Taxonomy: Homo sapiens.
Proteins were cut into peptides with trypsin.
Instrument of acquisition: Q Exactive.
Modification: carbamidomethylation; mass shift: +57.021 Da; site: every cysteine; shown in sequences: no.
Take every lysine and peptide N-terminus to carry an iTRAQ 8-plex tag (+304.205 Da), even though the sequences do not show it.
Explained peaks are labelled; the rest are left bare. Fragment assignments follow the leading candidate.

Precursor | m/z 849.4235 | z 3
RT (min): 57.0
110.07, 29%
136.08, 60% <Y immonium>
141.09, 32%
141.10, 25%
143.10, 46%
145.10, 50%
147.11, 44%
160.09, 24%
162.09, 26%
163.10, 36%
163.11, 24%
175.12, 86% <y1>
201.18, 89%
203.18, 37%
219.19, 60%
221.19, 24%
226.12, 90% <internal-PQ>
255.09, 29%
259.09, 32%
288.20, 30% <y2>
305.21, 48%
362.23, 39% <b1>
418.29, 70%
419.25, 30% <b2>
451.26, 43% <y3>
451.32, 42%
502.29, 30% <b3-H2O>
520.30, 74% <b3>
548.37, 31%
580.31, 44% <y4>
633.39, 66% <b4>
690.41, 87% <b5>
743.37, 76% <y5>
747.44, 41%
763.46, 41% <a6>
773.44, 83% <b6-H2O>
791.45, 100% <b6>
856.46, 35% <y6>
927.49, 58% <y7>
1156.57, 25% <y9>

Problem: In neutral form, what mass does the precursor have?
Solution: The expression (m/z − 1.00728) × 3 evaluates to 2545.249 Da.

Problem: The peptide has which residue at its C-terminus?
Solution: Arginine [R].

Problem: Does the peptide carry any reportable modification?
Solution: No, none.

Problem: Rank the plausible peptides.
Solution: GGTLGTPQTGSENDALYEYLR (confident, 99%)

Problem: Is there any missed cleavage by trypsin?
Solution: No missed cleavages.

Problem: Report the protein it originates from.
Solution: Tetranectin (CLEC3B, P05452), residues 102 to 122.

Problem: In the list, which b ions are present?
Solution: b1, b2, b3, b4, b5 and b6.

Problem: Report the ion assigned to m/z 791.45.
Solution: m/z 791.45 = b6; the first 6 residues (GGTLGT), charge 1+.